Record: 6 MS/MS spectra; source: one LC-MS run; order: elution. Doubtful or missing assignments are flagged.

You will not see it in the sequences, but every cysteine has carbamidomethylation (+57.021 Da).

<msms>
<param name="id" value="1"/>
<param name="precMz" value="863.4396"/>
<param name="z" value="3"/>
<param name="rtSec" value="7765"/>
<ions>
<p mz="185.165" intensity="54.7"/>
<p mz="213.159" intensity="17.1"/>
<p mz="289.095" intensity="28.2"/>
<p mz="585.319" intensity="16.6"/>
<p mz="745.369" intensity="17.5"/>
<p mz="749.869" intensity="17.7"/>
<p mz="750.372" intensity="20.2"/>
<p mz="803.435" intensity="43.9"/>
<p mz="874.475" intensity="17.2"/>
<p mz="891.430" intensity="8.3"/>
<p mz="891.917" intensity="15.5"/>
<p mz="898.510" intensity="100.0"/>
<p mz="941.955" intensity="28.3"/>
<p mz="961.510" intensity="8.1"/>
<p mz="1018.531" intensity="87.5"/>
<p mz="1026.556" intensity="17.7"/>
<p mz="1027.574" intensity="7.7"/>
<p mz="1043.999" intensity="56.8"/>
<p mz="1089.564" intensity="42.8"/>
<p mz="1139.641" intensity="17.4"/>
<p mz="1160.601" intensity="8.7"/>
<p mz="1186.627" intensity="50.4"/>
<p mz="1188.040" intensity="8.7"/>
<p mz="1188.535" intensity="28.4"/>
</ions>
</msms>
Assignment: LKRDPVWAATCEAAGSATASAAQVR picked at isotope +1 90%
Modifications: only the fixed ones | Backbone bonds with an ion: 6 of 24 | Neutral mass: 2587.297 Da (M+1 peak)
Fragment annotation: b13(2+) at 749.869, b13(2+) M+1 at 750.372, y8 at 803.435, y9 at 874.475, y10 at 961.510, y11 at 1018.531, y12 at 1089.564, y13 at 1160.601

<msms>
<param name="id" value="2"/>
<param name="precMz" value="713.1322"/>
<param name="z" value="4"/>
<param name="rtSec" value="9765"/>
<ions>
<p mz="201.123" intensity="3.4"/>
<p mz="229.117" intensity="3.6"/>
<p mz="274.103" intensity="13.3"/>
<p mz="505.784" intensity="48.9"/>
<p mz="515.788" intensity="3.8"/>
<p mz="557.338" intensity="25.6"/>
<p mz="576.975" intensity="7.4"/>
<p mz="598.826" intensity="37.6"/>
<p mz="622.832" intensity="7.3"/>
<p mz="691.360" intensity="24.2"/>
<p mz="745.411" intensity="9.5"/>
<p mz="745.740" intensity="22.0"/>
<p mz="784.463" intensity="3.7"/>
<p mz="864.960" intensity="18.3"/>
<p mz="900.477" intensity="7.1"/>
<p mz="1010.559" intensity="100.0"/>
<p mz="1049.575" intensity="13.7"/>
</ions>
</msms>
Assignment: SADVEIHALLAPLHHVDTADRVIAER picked at isotope +1 90%
Modifications: none | Backbone bonds with an ion: 7 of 25 | Neutral mass: 2848.500 Da (M+1 peak)
Fragment annotation: b3 at 274.103, y9(2+) at 515.788, y15(3+) at 576.975, y11(2+) at 622.832, y12(2+) at 691.360, y20(3+) at 745.411, y20(3+) M+1 at 745.740, y15(2+) at 864.960, y16(2+) at 900.477

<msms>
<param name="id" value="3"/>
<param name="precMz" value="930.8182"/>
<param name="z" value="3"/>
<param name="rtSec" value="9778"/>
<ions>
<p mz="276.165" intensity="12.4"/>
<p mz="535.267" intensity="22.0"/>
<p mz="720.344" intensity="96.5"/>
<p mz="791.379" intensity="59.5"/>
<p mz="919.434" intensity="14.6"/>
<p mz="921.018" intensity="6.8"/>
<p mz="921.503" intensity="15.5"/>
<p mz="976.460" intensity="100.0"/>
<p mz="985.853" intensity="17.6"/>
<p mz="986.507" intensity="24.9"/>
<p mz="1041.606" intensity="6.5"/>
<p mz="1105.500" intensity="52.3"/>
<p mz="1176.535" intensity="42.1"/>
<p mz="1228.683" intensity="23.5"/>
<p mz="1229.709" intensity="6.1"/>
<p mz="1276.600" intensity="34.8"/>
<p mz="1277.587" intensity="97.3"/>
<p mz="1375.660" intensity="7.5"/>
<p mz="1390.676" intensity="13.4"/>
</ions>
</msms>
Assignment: GISLQAFGKPVTAQITAEGQAGQMQTR picked at isotope +2 85%
Modifications: none | Backbone bonds with an ion: 10 of 26 | Neutral mass: 2789.433 Da (M+2 peak)
Fragment annotation: y2 at 276.165, y4 at 535.267, y6 at 720.344, y7 at 791.379, y8 at 919.434, y9 at 976.460, y10 at 1105.500, y11 at 1176.535, y12 at 1277.587, y13 at 1390.676

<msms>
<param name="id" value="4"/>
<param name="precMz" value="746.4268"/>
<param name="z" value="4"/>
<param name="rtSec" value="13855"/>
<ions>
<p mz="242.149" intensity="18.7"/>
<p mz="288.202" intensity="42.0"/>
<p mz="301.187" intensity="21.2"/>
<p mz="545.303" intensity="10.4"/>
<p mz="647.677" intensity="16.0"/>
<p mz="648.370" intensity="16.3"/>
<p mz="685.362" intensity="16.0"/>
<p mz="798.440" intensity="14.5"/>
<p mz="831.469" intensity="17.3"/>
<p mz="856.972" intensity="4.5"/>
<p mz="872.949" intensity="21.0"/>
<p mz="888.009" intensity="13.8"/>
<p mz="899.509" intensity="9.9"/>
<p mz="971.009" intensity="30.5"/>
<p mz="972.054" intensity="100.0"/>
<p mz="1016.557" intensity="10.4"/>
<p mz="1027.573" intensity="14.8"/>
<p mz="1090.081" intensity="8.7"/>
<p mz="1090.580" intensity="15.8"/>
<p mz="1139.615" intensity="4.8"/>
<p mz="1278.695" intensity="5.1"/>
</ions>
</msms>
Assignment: LTAEQAALLQPALDEISAHKAQILALPR picked at isotope +1 60%
Neutral mass: 2981.678 Da (M+1 peak)
Fragment annotation: internal LQ at 242.149, y18(3+) at 648.370, b7 at 685.362, b8 at 798.440, y15(2+) at 831.469, y16(2+) at 888.009, y25(3+) at 899.509, y18(2+) at 972.054, y19-17(2+) at 1027.573

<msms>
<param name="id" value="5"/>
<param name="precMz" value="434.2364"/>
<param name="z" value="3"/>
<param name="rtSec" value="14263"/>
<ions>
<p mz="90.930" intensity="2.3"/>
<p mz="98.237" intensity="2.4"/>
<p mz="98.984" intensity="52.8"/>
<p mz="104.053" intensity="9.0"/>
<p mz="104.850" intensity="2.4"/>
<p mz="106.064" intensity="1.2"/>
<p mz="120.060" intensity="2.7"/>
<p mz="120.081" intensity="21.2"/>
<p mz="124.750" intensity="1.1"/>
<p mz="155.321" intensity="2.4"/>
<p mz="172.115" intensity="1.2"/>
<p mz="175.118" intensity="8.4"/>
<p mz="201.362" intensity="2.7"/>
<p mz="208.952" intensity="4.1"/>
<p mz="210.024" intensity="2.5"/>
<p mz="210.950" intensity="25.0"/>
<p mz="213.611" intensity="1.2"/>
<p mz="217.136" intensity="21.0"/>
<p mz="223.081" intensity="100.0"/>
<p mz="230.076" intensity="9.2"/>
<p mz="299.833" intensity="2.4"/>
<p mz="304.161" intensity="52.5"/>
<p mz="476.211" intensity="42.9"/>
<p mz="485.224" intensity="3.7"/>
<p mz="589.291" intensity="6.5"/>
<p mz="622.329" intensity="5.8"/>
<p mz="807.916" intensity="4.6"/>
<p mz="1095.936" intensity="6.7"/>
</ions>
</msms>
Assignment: DNLIAALLGDER picked at isotope +1 80%
Neutral mass: 1299.687 Da (M+1 peak)
Fragment annotation: y1 at 175.118, b2 at 230.076, y2 at 304.161, y4 at 476.211, y5 at 589.291

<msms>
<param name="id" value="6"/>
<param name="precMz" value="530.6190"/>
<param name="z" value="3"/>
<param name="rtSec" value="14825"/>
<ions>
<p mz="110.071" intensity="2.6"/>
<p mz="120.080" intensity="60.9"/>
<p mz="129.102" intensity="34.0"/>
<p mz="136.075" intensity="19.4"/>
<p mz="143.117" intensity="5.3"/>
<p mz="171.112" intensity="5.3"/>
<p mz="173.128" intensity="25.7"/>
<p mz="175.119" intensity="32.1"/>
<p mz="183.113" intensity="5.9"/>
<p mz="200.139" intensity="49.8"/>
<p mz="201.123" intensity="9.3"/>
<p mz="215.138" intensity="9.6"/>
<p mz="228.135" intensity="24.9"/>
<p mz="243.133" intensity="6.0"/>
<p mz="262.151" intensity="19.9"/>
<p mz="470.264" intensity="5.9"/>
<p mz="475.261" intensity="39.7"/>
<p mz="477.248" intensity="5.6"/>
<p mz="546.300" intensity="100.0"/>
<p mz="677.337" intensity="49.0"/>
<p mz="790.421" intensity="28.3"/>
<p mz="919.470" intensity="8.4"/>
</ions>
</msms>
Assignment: NLLESIELMANVSR picked at isotope +1 99%
Modifications: none | Backbone bonds with an ion: 9 of 13 | Neutral mass: 1588.835 Da (M+1 peak)
Fragment annotation: internal SI-28 at 173.128, y1 at 175.119, internal SI-18 at 183.113, a2 at 200.139, internal SI at 201.123, internal LE-28 at 215.138, b2 at 228.135, internal LE at 243.133, y2 at 262.151, b4 at 470.264, y4 at 475.261, y5 at 546.300, y6 at 677.337, y7 at 790.421, y8 at 919.470

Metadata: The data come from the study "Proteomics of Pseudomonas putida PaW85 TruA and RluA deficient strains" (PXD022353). Organism(s): Pseudomonas putida KT2440. Sample details: strain: PaW85 (KT2440 isogenic); material: whole cells; genotype: wild type; medium: M9 glucose + casamino acids; time: mid-log phase. Proteins were digested with trypsin. Data were collected on LTQ Orbitrap XL.